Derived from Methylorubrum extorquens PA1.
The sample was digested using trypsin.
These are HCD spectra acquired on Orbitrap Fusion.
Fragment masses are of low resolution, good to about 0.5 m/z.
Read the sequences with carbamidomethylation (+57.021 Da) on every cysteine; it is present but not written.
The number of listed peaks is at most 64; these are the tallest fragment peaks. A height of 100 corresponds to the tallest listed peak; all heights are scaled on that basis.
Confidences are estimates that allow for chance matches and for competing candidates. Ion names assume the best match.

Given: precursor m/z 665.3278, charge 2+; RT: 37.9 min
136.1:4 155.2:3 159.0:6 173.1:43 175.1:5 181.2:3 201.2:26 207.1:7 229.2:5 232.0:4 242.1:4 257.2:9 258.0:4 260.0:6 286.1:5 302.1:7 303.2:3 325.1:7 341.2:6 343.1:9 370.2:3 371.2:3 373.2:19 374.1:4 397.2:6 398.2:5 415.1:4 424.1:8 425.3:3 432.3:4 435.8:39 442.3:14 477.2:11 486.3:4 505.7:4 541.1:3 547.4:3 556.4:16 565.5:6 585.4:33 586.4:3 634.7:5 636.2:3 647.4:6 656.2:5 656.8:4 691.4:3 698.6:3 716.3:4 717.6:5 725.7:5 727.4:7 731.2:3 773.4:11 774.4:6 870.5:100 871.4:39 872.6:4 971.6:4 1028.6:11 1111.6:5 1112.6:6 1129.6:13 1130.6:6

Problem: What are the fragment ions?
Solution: y7 870.5, a2 173.1, y7^2+ 435.8, y7 M+1 871.4, b2 201.2, b4 373.2, y10-H2O^2+ 556.4, b5-H2O 442.3, y10 1129.6, y6 773.4, y9 1028.6, b3 302.1, y6 M+1 774.4, immonium W 159.0, y10-NH3 1112.6, y10 M+1 1130.6, y1 175.1, y10-H2O 1111.6, y2-H2O 286.1, a5 432.3, b4 M+1 374.1, y4 547.4

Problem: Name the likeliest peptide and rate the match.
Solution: SLTASPPEGWER (almost certain, 98%)

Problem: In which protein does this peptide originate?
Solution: Phosphohydrolase (BK022_05870, A0A1S1P9X5), residues 136 to 147.